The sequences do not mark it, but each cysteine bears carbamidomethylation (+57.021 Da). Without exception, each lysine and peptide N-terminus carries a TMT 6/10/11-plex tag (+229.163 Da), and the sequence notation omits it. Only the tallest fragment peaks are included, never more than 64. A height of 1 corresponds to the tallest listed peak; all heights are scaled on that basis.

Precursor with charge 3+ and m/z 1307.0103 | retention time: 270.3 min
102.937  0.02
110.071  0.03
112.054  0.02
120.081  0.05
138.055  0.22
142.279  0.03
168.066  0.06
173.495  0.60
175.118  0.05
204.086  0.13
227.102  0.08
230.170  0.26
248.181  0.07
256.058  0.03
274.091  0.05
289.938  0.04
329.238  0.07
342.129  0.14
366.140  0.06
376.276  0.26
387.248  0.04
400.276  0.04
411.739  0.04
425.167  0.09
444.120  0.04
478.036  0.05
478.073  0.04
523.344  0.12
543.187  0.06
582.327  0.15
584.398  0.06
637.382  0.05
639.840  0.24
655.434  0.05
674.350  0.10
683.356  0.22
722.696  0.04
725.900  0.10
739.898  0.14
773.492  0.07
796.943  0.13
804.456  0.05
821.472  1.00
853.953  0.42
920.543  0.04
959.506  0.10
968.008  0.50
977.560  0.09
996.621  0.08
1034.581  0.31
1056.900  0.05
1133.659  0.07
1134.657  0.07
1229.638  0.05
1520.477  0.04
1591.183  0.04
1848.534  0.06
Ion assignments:
| m/z | ion |
|---|---|
| 120.081 | immonium F |
| 227.102 | int(PE) |
| 230.170 | cleaved tag |
| 342.129 | int(DPE) |
| 376.276 | y1 |
| 387.248 | b3^2 |
| 523.344 | y2 |
| 582.327 | b7^2 |
| 637.382 | y3 |
| 639.840 | b8^2 |
| 674.350 | b9-H2O^2 |
| 683.356 | b9^2 |
| 739.898 | b10^2 |
| 773.492 | b3 |
| 821.472 | y5 |
| 853.953 | b12^2 |
| 968.008 | b14^2 |
| 977.560 | y7 |
| 1034.581 | y8 |
| 1133.659 | y9 |
| 1134.657 | y9 M+1 |
Interpretation: KGEFAGDDSLLDLDPEDTVFYVGGVPSNFK [confident]
Explained intensity: 62%
Bonds covered: 14 of 29
Neutral mass: 3918.009 Da
Residues the ladder does not order: K1-E3, F4-D7, L11-D12, L13-D14, P15-Y21, G24-V25, P26-S27

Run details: Organism: Sus scrofa domesticus. Sample details: strain: Large White; material: myocardial tissue. Cleavage enzyme: trypsin. Which instrument and fragmentation? Orbitrap Fusion and HCD.